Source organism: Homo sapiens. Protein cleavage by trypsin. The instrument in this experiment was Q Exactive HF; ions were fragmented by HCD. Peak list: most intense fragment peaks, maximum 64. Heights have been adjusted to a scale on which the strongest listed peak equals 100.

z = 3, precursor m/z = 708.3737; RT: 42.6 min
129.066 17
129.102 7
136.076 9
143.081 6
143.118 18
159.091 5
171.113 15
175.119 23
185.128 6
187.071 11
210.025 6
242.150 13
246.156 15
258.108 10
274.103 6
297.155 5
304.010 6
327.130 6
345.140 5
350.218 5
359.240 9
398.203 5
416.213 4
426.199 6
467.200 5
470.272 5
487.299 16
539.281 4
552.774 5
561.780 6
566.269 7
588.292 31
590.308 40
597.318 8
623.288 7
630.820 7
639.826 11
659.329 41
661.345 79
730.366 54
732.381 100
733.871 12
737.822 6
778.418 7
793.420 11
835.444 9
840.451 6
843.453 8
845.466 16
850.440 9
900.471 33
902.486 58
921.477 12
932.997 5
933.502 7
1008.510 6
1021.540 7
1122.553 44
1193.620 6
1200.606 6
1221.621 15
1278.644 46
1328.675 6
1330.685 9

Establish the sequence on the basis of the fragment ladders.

The 3+ precursor at m/z 708.3737 corresponds to a neutral mass of 2122.099 Da.

The y series goes from the C-terminus, and its starting value is water plus a proton (19.018):
y1 175.119: +156.101 = R
y2 246.156: +71.037 = A
y3 359.240: +113.084 = L/I
y4 487.299: +128.059 = Q
y5 590.308: +103.009 = C
y6 661.345: +71.037 = A
y7 732.381: +71.036 = A
y8 845.466: +113.085 = L/I
y9 902.486: +57.020 = G
y? 1330.685: +428.199 = a gap (residues unknown)
Last y -> MH+ (whole peptide): 792.42 = a gap (residues unknown)

We read the b series from the N-terminus, starting from a proton (1.007):
b? 129.066: +128.059 = a gap consistent with Q, or A + G
b? 258.108: +129.042 = E
b? 345.140: +87.032 = S
b? 793.420: +448.280 = a gap (residues unknown)
b? 850.440: +57.020 = G
b? 921.477: +71.037 = A
b? 1008.510: +87.033 = S
b? 1122.553: +114.043 = maybe N, or G + G
b? 1221.621: +99.068 = V
b? 1278.644: +57.023 = G

Result: <gap 128.059>ES<gap 448.280>GAS<gap 114.043>VGLAACQLAR, incomplete where a mass is shown. Read L as L or I.

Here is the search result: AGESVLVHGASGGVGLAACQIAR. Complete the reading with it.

Gap 128.059 -> AG (128.059)
Gap 448.280 -> VLVH (448.280)
Gap 114.043 -> GG (114.043)
Its calculated mass is 2122.095 Da, and the precursor gives 2122.099.

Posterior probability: 0.99
Marked peaks: {"732.381": "y7", "661.345": "y6", "902.486": "y9", "1278.644": "b15", "1122.553": "b13", "590.308": "y5", "175.119": "y1", "143.118": "int GL-CO", "129.066": "b2", "487.299": "y4", "845.466": "y8", "171.113": "int GL", "1221.621": "b14", "246.156": "y2", "242.150": "int QI", "921.477": "b10", "793.420": "b8", "187.071": "int GE", "639.826": "b15²⁺", "258.108": "b3", "850.440": "b9", "359.240": "y3", "1330.685": "y15", "933.502": "y20²⁺", "630.820": "b15-H2O²⁺", "840.451": "y18²⁺", "327.130": "b4-H2O", "143.081": "int AA", "426.199": "b5-H2O", "561.780": "b13²⁺", "1008.510": "b11", "274.103": "int GES", "185.128": "int LA", "1193.620": "a14", "552.774": "b13-H2O²⁺", "350.218": "int LVH", "345.140": "b4", "470.272": "y4-NH3", "539.281": "b6-H2O"}